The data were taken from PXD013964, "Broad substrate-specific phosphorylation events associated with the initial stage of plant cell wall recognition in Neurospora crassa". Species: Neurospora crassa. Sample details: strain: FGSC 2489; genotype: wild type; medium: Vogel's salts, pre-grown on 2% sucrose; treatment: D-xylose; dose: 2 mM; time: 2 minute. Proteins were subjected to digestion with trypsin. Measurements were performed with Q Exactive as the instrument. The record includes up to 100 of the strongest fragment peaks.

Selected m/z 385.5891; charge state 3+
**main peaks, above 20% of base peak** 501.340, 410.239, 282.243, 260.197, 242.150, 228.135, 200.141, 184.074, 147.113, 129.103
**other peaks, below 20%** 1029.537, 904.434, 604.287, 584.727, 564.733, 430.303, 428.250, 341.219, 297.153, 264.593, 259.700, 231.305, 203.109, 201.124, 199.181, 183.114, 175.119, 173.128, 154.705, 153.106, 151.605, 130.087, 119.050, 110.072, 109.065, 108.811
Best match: NLISILAGLLK, very high
Modifications: none
Molecular formula: C54H99N13O14
Mass error: +1.8 ppm
Explained intensity: 49%
Protein match: Chitin synthase A (NCU04350, Q7RX26)
Protein positions: 265-275
Species: Neurospora crassa
Observed mass: 1153.745 Da
Residues the ladder does not order: N1-L2, G8-L9
Peaks accounted for: y1-H2O at 129.103, y1-NH3 at 130.087, y1 at 147.113, a2 at 200.141, b2 at 228.135, internal LAG at 242.150, y2 at 260.197, b3 at 341.219, b4-H2O at 410.239, b4 at 428.250, y4 at 430.303, y5 at 501.340